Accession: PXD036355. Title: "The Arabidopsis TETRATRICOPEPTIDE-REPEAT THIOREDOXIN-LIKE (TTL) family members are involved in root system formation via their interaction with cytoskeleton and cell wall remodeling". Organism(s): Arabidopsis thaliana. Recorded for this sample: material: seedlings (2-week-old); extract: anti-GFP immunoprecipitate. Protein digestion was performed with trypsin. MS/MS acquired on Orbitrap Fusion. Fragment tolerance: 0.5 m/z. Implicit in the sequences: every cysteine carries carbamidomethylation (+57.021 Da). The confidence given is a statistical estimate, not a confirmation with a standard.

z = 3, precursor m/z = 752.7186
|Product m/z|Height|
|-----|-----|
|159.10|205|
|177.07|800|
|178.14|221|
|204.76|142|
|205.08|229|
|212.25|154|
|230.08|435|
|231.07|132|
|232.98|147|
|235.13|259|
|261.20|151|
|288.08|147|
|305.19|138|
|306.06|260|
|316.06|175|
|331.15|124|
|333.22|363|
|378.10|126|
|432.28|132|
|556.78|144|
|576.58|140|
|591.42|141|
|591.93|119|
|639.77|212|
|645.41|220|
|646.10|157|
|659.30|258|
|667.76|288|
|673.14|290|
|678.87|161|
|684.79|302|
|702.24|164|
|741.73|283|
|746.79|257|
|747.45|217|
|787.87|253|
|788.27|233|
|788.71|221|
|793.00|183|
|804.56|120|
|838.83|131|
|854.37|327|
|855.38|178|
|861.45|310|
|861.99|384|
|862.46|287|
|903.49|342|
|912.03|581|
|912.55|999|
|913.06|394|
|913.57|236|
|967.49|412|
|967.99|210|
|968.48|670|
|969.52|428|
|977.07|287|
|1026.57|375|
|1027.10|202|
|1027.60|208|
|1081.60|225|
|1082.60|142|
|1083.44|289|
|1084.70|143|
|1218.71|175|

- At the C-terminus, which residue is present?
  K (lysine).

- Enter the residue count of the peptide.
  It has 20 residues.

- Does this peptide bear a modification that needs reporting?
  Negative.

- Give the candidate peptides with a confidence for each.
  GFTQTFEINHLNGEHVVSVK
Certainty: 0.99

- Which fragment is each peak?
  - 177.07: a2
- 205.08: b2
- 288.08: b3-H2O
- 306.06: b3
- 316.06: y3-NH3
- 333.22: y3
- 432.28: y4
- 684.79: y18+++
- 702.24: b12++
- 746.79: precursor-H2O+++
- 787.87: y14++
- 854.37: y8
- 855.38: y8 isotope
- 861.45: y15++
- 912.03: y16++
- 968.48: y9
- 969.52: y9 isotope
- 1026.57: y18++
- 1081.60: y10
- 1082.60: y10 isotope
- 1218.71: y11

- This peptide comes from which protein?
  Jacalin-related lectin 20 (JAL20, O80998), residues 62 to 81; number of other genes with the same peptide: 3.

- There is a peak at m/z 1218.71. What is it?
  m/z 1218.71, ion y11, the last 11 residues (HLNGEHVVSVK), charge 1+.

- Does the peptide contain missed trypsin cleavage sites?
  It has none.

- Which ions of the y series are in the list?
  y3, y4, y8, y9, y10, y11, y14, y15, y16 and y18.